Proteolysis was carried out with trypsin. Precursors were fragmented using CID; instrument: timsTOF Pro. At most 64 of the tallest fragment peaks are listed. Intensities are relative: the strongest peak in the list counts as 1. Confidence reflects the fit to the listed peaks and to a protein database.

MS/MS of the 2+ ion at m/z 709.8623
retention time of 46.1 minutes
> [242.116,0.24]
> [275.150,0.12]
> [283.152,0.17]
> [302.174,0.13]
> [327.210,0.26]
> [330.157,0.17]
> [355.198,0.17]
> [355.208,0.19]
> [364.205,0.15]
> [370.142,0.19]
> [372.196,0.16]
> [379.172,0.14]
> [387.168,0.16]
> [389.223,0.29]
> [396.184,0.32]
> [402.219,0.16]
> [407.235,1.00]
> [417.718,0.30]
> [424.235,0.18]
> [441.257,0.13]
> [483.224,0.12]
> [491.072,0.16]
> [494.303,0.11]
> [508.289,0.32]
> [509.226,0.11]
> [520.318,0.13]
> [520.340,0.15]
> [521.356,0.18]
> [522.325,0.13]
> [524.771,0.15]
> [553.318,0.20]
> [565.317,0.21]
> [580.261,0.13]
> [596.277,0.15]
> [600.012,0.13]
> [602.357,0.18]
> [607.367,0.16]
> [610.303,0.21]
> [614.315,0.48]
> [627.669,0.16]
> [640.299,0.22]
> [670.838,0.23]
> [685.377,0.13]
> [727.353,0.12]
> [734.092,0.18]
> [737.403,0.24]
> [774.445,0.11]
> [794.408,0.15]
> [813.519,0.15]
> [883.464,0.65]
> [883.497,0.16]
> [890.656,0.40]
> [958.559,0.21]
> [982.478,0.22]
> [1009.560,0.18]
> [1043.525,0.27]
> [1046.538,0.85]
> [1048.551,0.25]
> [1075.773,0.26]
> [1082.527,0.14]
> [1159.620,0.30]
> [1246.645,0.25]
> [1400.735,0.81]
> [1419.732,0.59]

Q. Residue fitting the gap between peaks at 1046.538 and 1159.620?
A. The step is 113.082; leucine or isoleucine (L/I) has residue mass 113.084 and matches it.

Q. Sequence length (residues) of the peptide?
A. 12 amino acid residues.

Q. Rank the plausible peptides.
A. ATSIYFESLPYK
Conf.: 99%

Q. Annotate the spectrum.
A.
y3	407.235
y8	1046.538
y7	883.464
y9	1159.620
y3-H2O	389.223
y10	1246.645
b3-H2O	242.116
b4-H2O	355.198
y4	520.318
internal TSI	302.174

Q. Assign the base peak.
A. It is y3 at m/z 407.235: the last 3 residues (PYK), charge 1+.